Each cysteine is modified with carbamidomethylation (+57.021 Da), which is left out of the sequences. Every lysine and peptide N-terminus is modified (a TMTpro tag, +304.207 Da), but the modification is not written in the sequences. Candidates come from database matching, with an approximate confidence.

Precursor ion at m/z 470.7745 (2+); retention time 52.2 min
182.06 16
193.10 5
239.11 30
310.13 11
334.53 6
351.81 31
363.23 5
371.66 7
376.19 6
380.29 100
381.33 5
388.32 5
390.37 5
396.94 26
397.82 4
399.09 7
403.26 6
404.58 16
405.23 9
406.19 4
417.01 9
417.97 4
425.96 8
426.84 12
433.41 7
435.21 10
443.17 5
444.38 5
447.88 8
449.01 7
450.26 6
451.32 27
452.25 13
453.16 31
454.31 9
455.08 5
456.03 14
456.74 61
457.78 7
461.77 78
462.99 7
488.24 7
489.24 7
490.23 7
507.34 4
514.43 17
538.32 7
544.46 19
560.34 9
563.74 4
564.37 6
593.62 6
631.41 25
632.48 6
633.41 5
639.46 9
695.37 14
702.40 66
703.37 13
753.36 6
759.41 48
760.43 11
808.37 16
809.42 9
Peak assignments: y1 at 182.06; y2 at 239.11; y3 at 310.13; y5 at 452.25; b1 at 376.19; b3 at 560.34; b4 at 631.41; b5 at 702.40; b6 at 759.41; precursor-H2O++ at 461.77; b4 13C at 632.48; b5 13C at 703.37; b6 13C at 760.43
Candidate peptides:
1) ALAAAGY 0.99
Precursor mass error: -0.6 ppm; Bond coverage: 6 of 6; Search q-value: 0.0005; Neutral mass: 939.534 Da; Cleavage: one end was not made by the enzyme; Order not fixed by the main ion series: none

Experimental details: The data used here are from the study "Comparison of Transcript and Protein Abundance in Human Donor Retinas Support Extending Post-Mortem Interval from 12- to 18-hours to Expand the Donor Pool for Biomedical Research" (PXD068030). Sample organism: Homo sapiens. Sample details: material: retina (macular punch inferior to fovea); mixed in multiplex: post-mortem interval 12 h and 18 h, 7 donors; fraction: high pH fraction 22% acetonitrile. Proteins were proteolysed with trypsin. The instrument in this experiment was Orbitrap Eclipse; ions were fragmented by CID. Fragment tolerance: 0.5 m/z.